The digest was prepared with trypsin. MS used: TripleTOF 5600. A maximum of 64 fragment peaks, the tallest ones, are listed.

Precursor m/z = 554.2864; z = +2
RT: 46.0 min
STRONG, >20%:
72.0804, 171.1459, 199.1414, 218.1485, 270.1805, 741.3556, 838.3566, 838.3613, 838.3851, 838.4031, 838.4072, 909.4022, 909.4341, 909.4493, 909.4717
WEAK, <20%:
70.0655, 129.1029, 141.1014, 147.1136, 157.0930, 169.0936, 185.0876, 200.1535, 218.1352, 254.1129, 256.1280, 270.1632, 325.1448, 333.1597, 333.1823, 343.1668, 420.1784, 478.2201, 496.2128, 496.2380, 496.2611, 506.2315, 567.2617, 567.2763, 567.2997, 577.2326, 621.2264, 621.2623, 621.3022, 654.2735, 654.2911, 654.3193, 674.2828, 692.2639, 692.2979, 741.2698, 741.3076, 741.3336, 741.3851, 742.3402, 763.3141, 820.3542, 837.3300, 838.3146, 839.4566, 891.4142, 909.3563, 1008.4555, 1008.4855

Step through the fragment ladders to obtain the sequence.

With m/z 554.2864 and charge 2+, the precursor has a neutral mass of 1106.558 Da.

y series, read from the C-terminus, starting from water plus a proton (19.018):
y1 147.1136: +128.0958 = K
y2 218.1485: +71.0349 = A
y3 333.1823: +115.0338 = D
y4 496.2380: +163.0557 = Y
y5 567.2763: +71.0383 = A
y6 654.3193: +87.0430 = S
y7 741.3336: +87.0143 = S
y8 838.4031: +97.0695 = P
y9 909.4341: +71.0310 = A
y10 1008.4855: +99.0514 = V
The gap from the last y ion to the whole peptide (MH+) is 99.08, which corresponds to V

b ions, from the N-terminus, starting at a proton (1.007):
b2 199.1414: +198.1341 = perhaps V + V
b3 270.1805: +71.0391 = A

Spectrum assigned to VVAPSSAYDAK (calc. 1106.561 Da).

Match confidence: 0.99
Assigned peaks:
ion	m/z
immonium P	70.0655
immonium V	72.0804
y1-H2O+	129.1029
int. AP-CO	141.1014
y1+	147.1136
int. PS-CO	157.0930
int. AP	169.0936
a2+	171.1459
int. PS	185.0876
b2+	199.1414
y2+	218.1485
int. APS	256.1280
b3+	270.1805
y3+	333.1823
y4-H2O+	478.2201
y4+	496.2380
int. PSSAY	506.2315
y5+	567.2763
y6+	654.3193
y7+	741.3336
y8-H2O+	820.3542
y8+	838.4031
y9-H2O+	891.4142
y9+	909.4341
y10+	1008.4855